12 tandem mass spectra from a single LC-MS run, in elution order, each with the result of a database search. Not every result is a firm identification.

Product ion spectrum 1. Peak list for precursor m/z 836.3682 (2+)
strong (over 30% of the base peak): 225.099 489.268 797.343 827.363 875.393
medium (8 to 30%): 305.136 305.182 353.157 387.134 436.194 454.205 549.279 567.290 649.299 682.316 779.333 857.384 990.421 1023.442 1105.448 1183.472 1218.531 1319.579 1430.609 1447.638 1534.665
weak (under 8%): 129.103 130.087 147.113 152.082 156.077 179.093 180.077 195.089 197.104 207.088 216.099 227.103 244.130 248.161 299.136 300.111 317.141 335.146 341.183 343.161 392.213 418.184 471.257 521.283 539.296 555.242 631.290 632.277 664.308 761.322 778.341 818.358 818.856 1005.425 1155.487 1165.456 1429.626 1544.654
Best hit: HSQTIDDPQ(+0.98)C(+57.02)PSGTK, near certain
Molecular formula: C67H106N20O28S | Share of listed intensity explained: 88% | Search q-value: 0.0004
Peak assignments:
  129.103 y1-H2O
  130.087 y1-NH3
  147.113 y1
  197.104 a2
  207.088 b2-H2O
  216.099 SQ internal
  225.099 b2
  227.103 PQ(+0.98) internal
  248.161 y2
  305.182 y3
  335.146 b3-H2O
  343.161 PSGT internal
  353.157 b3
  387.134 PQ(+0.98)C(+57.02) internal
  392.213 y4
  436.194 b4-H2O
  454.205 b4
  471.257 y5-H2O
  489.268 y5
  539.296 a5
  549.279 b5-H2O
  567.290 b5
  631.290 y6-H2O
  632.277 y6-NH3
  649.299 y6
  664.308 b6-H2O
  682.316 b6
  778.341 y7
  779.333 b7-H2O
  797.343 b7
  827.363 prec-H2O++
  857.384 y8-H2O
  875.393 y8
  990.421 y9
  1005.425 b9-H2O
  1023.442 b9
  1105.448 y10
  1165.456 b10-H2O
  1183.472 b10
  1218.531 y11
  1319.579 y12
  1429.626 y13-H2O
  1430.609 y13-NH3
  1447.638 y13
  1534.665 y14

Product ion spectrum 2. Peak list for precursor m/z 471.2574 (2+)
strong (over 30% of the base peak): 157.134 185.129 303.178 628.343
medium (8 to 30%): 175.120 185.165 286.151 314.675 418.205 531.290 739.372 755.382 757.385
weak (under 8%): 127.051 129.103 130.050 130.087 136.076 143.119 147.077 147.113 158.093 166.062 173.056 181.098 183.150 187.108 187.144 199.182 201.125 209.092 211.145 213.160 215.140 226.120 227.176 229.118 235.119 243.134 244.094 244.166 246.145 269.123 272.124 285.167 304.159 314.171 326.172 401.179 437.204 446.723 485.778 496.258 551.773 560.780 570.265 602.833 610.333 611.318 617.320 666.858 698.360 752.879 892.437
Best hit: ALQ(+0.98)PLN(+0.98)QR, near certain
Molecular formula: C40H68N12O14 | Share of listed intensity explained: 74% | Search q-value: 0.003
Peak assignments:
  157.134 a2
  158.093 y1-NH3
  175.120 y1
  183.150 PL-CO internal
  185.129 b2
  201.125 LN(+0.98)-CO internal
  211.145 PL internal
  215.140 LQ(+0.98)-CO internal
  229.118 LN(+0.98) internal
  243.134 LQ(+0.98) internal
  244.094 N(+0.98)Q internal
  285.167 y2-H2O
  286.151 y2-NH3
  303.178 y2
  314.171 b3
  314.675 y5++
  326.172 PLN(+0.98) internal
  401.179 y3-NH3
  418.205 y3
  531.290 y4
  611.318 y5-NH3
  628.343 y5
  757.385 y6

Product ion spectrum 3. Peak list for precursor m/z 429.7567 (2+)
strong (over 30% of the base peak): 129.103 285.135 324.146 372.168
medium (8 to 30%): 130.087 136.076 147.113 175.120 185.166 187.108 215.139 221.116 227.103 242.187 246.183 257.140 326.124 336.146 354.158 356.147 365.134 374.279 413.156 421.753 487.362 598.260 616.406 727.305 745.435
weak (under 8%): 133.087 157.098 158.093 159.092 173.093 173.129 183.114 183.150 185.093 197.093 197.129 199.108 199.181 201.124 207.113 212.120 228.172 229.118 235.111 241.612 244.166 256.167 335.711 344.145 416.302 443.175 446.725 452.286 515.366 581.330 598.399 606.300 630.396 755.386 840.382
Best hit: LDDVIKR, toss-up
Peak assignments:
  158.093 y1-NH3
  175.120 y1
  201.124 a2
  229.118 b2
  344.145 b3
  416.302 y3
  515.366 y4
  630.396 y5
  745.435 y6

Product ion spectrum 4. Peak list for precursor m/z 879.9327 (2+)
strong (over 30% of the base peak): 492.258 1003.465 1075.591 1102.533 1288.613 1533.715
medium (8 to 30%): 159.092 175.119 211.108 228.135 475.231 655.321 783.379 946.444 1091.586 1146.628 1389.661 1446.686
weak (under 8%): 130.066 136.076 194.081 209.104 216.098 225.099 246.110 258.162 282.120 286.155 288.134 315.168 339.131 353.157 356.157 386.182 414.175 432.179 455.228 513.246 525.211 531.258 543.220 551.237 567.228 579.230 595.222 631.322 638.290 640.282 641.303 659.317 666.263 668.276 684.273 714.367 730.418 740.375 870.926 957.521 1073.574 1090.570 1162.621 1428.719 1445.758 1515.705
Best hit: EW(+15.99)GSHAPTFQVQSIR, long shot
Peak assignments:
  159.092 imm W
  175.119 y1
  595.222 b5-H2O
  666.263 b6-H2O
  684.273 b6
  714.367 y13++
  730.418 y6
  870.926 prec-H2O++
  1075.591 y9
  1146.628 y10

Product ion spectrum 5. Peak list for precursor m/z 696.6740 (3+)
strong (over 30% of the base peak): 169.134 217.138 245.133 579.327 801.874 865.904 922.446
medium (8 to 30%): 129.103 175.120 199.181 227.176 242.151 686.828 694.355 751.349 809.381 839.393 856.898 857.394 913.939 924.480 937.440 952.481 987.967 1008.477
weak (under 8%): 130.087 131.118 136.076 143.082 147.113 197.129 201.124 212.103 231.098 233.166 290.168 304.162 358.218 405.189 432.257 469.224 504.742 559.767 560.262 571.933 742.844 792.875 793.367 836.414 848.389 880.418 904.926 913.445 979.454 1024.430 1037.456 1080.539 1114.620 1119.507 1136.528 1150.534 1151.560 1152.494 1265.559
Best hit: LMLQTETIQAGADDFKER with a sodium ion in place of a proton (+21.982 Da) (unlocalised), very likely
Peak assignments:
  175.120 y1
  217.138 a2
  242.151 LQ internal
  245.133 b2
  290.168 y4++
  304.162 y2
  358.218 b3
  432.257 y3
  469.224 y8++
  504.742 y9++
  559.767 y10-H2O++
  560.262 y10-NH3++
  579.327 y4
  694.355 y5
  742.844 y13-NH3++
  751.349 y13++
  792.875 y14-H2O++
  793.367 y14-NH3++
  801.874 y14++
  809.381 y6
  839.393 b7
  856.898 y15-H2O++
  857.394 y15-NH3++
  865.904 y15++
  880.418 y7
  913.445 y16-H2O++
  913.939 y16-NH3++
  922.446 y16++
  924.480 a8
  937.440 y8
  952.481 b8
  979.454 y17-NH3++
  987.967 y17++
  1008.477 y9
  1080.539 b9
  1119.507 y10-NH3
  1136.528 y10

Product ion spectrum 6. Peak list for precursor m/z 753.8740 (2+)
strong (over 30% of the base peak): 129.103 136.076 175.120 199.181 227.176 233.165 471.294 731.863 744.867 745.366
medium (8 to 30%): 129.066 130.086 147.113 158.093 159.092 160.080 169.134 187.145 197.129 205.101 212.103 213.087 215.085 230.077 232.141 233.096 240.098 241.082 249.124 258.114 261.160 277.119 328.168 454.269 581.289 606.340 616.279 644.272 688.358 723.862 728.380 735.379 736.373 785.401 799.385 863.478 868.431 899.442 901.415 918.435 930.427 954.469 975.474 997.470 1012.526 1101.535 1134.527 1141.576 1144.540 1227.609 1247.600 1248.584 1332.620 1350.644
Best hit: MTIFEKENFIGR, carrying a sodium ion in place of a proton (+21.982 Da) at an undetermined site, very likely
Peak assignments:
  158.093 y1-NH3
  175.120 y1
  205.101 a2
  215.085 b2-H2O
  232.141 y2
  233.096 b2
  328.168 b3-H2O
  581.289 y9++
  606.340 y5
  616.279 a5
  644.272 b5
  688.358 y11++
  735.379 y6
  744.867 prec-H2O++
  745.366 prec-NH3++
  863.478 y7
  901.415 b7
  997.470 y8-NH3
  1144.540 y9-NH3
  1332.620 b11

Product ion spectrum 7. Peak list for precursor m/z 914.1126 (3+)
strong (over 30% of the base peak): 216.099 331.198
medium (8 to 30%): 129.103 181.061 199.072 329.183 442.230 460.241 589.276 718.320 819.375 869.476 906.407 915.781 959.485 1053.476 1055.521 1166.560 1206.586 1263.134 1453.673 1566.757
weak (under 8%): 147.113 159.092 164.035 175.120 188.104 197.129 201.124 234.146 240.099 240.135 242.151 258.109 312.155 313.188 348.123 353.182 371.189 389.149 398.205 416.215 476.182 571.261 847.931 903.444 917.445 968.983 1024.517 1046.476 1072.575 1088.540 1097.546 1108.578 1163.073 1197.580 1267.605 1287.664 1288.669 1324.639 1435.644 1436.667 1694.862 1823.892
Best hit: SQISMEQLEKLQ(+0.98)GTLFSTEEEPSK, near certain
Molecular formula: C117H190N28O45S | Share of listed intensity explained: 79% | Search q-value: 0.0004
Peak assignments:
  129.103 y1-H2O
  147.113 y1
  188.104 a2
  199.072 b2-NH3
  201.124 IS internal
  216.099 b2
  234.146 y2
  240.099 EQ-H2O internal
  242.151 QI internal
  258.109 EQ internal
  312.155 b3-NH3
  313.188 y3-H2O
  329.183 b3
  331.198 y3
  348.123 SME internal
  389.149 MEQ internal
  398.205 b4-H2O
  416.215 b4
  442.230 y4-H2O
  460.241 y4
  476.182 SMEQ internal
  718.320 y6
  819.375 y7
  847.931 y15++
  903.444 y16-H2O++
  906.407 y8
  917.445 b8
  1024.517 y18-NH3++
  1046.476 b9
  1053.476 y9
  1088.540 y19-H2O++
  1097.546 y19++
  1163.073 y20++
  1166.560 y10
  1197.580 y21-H2O++
  1206.586 y21++
  1263.134 y22++
  1267.605 y11
  1287.664 b11
  1288.669 b11 M+1
  1324.639 y12
  1453.673 y13
  1566.757 y14
  1694.862 y15
  1823.892 y16

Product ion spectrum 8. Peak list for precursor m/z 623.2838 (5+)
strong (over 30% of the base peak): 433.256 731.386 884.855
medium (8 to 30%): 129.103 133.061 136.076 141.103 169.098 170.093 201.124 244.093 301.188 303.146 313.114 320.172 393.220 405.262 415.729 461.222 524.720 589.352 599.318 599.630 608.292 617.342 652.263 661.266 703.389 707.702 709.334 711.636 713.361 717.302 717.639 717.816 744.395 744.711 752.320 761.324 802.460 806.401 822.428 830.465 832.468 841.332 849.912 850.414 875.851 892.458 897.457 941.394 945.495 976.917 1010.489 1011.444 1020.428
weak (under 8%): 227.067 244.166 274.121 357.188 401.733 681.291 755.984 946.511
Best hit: YRLPSNVDQSALSC(+57.02)SLSADGMLTFC(+57.02)GPK, carrying a calcium ion in place of two protons (+37.947 Da) at an undetermined site, very likely
Peak assignments:
  129.103 y1-H2O
  136.076 imm Y
  201.124 LS internal
  244.093 DQ internal
  244.166 y2
  301.188 y3
  303.146 b2-NH3
  320.172 b2
  357.188 b6-H2O++
  405.262 a3
  415.729 b7++
  433.256 b3
  461.222 y4
  608.292 y5
  617.342 b5
  652.263 y12-H2O++
  661.266 y12++
  703.389 a6
  709.334 y6
  717.816 y13++
  731.386 b6
  752.320 y14-H2O++
  761.324 y14++
  802.460 a7
  822.428 y7
  830.465 b7
  841.332 y15++
  875.851 y16-H2O++
  884.855 y16++
  941.394 y17++
  945.495 b8
  976.917 y18++
  1010.489 y9
  1020.428 y19++

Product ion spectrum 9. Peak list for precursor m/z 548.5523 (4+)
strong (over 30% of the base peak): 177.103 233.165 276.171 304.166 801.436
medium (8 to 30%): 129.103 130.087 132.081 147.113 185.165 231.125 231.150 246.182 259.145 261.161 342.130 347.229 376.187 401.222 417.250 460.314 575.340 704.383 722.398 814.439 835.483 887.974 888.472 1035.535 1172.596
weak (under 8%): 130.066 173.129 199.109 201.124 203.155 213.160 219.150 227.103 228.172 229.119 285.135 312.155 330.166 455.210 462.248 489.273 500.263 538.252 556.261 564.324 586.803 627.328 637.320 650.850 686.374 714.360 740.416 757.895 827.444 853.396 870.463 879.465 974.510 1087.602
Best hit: (+57.02)-FVIFLDVKHFSPEDLTVK, likely
Peak assignments:
  129.103 y1-H2O
  130.087 y1-NH3
  147.113 y1
  173.129 TV-CO internal
  177.103 a1
  185.165 VI-CO internal
  199.109 PE-CO internal
  201.124 TV internal
  213.160 VI internal
  227.103 PE internal
  228.172 y2-H2O
  229.119 LD internal
  233.165 IF-CO internal
  246.182 y2
  261.161 IF internal
  276.171 a2
  285.135 HF internal
  304.166 b2
  312.155 DLT-H2O internal
  330.166 DLT internal
  342.130 PED internal
  347.229 y3
  376.187 FLD internal
  401.222 y7++
  417.250 b3
  460.314 y4
  489.273 IFLD internal
  500.263 KHFS internal
  556.261 PEDLT internal
  564.324 b4
  575.340 y5
  586.803 y10++
  650.850 y11++
  686.374 y6-H2O
  704.383 y6
  757.895 y13++
  801.436 y7
  814.439 y14++
  870.463 y8-H2O
  879.465 y15-NH3++
  887.974 y15++
  888.472 y8
  1035.535 y9
  1172.596 y10

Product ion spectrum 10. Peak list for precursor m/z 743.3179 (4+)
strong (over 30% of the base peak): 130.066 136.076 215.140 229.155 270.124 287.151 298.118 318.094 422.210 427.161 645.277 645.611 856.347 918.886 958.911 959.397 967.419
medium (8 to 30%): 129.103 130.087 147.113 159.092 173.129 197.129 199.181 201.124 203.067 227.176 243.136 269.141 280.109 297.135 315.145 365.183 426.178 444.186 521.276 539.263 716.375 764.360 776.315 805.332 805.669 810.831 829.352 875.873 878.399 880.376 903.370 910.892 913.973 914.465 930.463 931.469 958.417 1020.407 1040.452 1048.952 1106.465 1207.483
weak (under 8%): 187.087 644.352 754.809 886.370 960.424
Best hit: unassigned

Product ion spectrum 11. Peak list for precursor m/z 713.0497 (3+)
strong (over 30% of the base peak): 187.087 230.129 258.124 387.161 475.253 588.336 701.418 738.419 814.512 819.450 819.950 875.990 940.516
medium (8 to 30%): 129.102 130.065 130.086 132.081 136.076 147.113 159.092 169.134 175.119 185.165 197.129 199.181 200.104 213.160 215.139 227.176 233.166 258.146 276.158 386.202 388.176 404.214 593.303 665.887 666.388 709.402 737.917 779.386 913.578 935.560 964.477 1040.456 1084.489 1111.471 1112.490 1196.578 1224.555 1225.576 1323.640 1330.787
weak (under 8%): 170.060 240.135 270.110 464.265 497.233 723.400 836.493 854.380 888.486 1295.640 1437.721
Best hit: unidentified

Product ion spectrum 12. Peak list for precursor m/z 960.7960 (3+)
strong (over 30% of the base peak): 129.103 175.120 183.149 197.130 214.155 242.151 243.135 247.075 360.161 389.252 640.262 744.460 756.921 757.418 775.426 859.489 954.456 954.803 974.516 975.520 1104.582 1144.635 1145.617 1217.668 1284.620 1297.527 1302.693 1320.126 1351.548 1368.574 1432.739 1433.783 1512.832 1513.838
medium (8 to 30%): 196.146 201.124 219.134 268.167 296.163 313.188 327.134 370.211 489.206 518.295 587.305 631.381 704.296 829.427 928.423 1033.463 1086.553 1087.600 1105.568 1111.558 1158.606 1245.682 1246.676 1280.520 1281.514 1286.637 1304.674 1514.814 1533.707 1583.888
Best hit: QLAGC(+57.02)ELEQMDAPIGTGLDDILETIR plus a sodium ion in place of a proton (+21.982 Da), site not determined, very likely
Peak assignments:
  175.120 y1
  214.155 a2
  242.151 b2
  243.135 EL internal
  247.075 MD internal
  268.167 PIG internal
  296.163 b3-NH3
  313.188 b3
  370.211 b4
  389.252 y3
  518.295 y4
  631.381 y5
  744.460 y6
  756.921 y14++
  757.418 y14++ M+1
  859.489 y7
  954.803 prec-H2O+++
  974.516 y8
  1087.600 y9
  1111.558 y20++
  1144.635 y10
  1245.682 y11
  1246.676 y11 M+1
  1284.620 y23++
  1297.527 b11
  1302.693 y12
  1320.126 y24++
  1351.548 b12-NH3
  1368.574 b12
  1512.832 y14
  1513.838 y14 M+1
  1583.888 y15

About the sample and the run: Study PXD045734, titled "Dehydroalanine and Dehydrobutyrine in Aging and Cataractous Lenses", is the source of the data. Material from Homo sapiens was analysed. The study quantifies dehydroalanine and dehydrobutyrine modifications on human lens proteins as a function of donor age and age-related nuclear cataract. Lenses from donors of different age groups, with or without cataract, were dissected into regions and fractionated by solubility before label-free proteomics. Sample conditions: material: lens fiber cells; extract: urea-insoluble fraction. The proteins had been digested by trypsin. MS/MS on Q Exactive, fragmentation by HCD.